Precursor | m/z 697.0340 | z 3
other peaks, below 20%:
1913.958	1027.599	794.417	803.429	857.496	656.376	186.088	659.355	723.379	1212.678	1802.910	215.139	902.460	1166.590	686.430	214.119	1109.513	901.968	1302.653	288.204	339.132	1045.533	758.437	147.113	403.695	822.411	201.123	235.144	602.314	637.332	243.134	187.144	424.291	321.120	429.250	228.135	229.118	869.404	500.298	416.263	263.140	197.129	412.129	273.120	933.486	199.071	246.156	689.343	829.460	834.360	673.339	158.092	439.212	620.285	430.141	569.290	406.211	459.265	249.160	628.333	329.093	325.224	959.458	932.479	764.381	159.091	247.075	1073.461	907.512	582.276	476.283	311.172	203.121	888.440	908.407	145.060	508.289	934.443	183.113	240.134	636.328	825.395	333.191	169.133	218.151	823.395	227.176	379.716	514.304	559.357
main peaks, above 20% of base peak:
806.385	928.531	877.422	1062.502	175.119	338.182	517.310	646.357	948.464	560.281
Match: KPVVYVGGGAVNAAC(+57.02)ETQLR
Posterior probability: 99%
Chemical formula: C90H149N27O28S
Calculated mass: 2088.0786 Da
Precursor mass error: +0.7 ppm
Cleavages seen: 15 of 19
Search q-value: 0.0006
Order not shown by the fragments: K1-P2, Y5-V6
Interpreted peaks:
158.092  y1-NH3
169.133  PV-CO internal
175.119  y1
186.088  NA internal
197.129  PV internal
214.119  VN internal
228.135  GAV internal
235.144  VY-CO internal
263.140  VY internal
288.204  y2
325.224  b3
403.695  y6++
416.263  y3
424.291  b4
429.250  b9++
439.212  y7++
459.265  PVVY internal
514.304  b11++
517.310  y4
646.357  y5
686.430  b6
806.385  y6
857.496  b9
877.422  y7
928.531  b10
932.479  y18++
948.464  y8
1027.599  b11
1062.502  y9
1212.678  b13

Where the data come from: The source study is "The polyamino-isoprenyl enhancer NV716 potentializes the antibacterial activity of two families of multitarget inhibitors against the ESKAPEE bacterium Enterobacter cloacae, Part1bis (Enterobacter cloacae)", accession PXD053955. The specimen is from Enterobacter cloacae. Experimental condition: strain: ATCC 23355; material: cell lysate; extract: streptavidin enrichment of click-labelled proteins. Digestion: trypsin. Instrument of acquisition: Q Exactive Plus. Where isotope peaks gave a fragment's charge, it was converted to its singly charged m/z.